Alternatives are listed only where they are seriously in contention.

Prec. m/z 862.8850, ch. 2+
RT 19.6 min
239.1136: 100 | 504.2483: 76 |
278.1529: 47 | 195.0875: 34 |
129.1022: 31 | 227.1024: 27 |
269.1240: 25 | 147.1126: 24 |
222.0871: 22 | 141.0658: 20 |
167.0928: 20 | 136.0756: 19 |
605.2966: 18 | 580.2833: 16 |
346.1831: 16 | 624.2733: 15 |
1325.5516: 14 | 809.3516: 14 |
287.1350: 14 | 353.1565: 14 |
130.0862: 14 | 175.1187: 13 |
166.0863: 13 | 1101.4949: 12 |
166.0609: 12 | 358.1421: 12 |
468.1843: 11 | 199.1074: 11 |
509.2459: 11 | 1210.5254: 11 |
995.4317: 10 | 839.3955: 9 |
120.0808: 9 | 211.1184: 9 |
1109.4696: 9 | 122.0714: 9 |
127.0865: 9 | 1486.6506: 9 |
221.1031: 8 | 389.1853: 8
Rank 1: THNDGVFDAYTPEMK, probability 99%
Formula: C75H109N19O26S; Calculated monoisotopic mass: 1723.7512 Da; Error: +2.5 ppm; Explained intensity: 63%; Backbone bonds with an ion: 9 of 14; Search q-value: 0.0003
Ion assignments:
239.1136: 100 "b2" | 504.2483: 76 "y4" |
278.1529: 47 "y2" | 195.0875: 34 "?" |
129.1022: 31 "y1-H2O" | 227.1024: 27 "int. PE" |
269.1240: 25 "?" | 147.1126: 24 "y1" |
222.0871: 22 "?" | 141.0658: 20 "?" |
167.0928: 20 "?" | 136.0756: 19 "immonium Y" |
605.2966: 18 "y5" | 580.2833: 16 "?" |
346.1831: 16 "?" | 624.2733: 15 "b6" |
1325.5516: 14 "?" | 809.3516: 14 "?" |
287.1350: 14 "?" | 353.1565: 14 "b3" |
130.0862: 14 "y1-NH3" | 175.1187: 13 "?" |
166.0863: 13 "?" | 1101.4949: 12 "y9" |
166.0609: 12 "?" | 358.1421: 12 "int. PEM" |
468.1843: 11 "b4" | 199.1074: 11 "int. TP" |
509.2459: 11 "?" | 1210.5254: 11 "?" |
995.4317: 10 "?" | 839.3955: 9 "y7" |
120.0808: 9 "immonium F" | 211.1184: 9 "a2" |
1109.4696: 9 "?" | 122.0714: 9 "?" |
127.0865: 9 "?" | 1486.6506: 9 "y13" |
221.1031: 8 "b2-H2O" | 389.1853: 8 "y3-H2O"

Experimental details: Enzyme used for proteolysis: trypsin. MS instrument: Q Exactive | fragmentation: HCD.